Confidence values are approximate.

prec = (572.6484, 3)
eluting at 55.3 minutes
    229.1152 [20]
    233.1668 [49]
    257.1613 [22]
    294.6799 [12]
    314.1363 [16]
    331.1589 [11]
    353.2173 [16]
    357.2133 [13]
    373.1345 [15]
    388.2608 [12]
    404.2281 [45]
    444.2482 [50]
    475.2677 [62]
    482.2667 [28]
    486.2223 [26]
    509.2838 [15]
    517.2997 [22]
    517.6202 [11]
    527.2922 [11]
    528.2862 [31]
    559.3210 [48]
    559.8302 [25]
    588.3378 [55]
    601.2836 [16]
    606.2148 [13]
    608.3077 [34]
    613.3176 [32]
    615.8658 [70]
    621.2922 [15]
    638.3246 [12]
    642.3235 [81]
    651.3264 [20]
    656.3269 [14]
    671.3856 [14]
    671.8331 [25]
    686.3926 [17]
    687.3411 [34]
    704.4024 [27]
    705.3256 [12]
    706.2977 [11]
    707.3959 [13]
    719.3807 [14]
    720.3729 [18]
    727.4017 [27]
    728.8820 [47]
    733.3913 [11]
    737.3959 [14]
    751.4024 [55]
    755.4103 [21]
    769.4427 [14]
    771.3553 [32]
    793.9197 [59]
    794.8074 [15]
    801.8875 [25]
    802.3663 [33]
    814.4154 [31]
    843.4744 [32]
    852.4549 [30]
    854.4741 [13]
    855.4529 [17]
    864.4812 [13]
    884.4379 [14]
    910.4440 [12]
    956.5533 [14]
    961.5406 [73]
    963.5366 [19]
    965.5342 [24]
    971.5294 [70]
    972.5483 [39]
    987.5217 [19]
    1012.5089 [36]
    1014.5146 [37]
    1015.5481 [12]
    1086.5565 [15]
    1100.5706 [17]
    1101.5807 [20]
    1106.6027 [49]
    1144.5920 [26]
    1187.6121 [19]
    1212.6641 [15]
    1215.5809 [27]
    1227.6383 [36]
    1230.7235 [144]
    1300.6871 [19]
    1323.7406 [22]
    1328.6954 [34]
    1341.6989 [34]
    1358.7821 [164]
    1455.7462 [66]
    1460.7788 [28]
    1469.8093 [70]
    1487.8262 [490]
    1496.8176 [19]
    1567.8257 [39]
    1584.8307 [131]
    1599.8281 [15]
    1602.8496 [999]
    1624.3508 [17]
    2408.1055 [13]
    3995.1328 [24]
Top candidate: IDEQLRPLYAELQK 0.65; IDEQIRPLYAELQK 0.35
The sequence fits with Ile and with Leu.
Ion assignments, assuming the first: b2 229.1152; y2-H2O 257.1613; int(DEQ) 373.1345; y3 388.2608; b4 486.2223; y4 517.2997; int(EQLR) 527.2922; y9 2+ 559.3210; y5 588.3378; y10 2+ 615.8658; b11-NH3 2+ 656.3269; y11-NH3 2+ 671.3856; y6-H2O 733.3913; b6-H2O 737.3959; y6 751.4024; b6 755.4103; b7 852.4549; y7 864.4812; y8 961.5406; b8 965.5342; y10 1230.7235; a11 1300.6871; b11 1328.6954; y11 1358.7821; y12-H2O 1469.8093; y12 1487.8262; y13-H2O 1584.8307; y13 1602.8496

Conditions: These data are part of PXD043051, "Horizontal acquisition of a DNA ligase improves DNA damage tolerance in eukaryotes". Taxonomy: Adineta vaga. For digestion, trypsin was used. The instrument used was timsTOF Pro.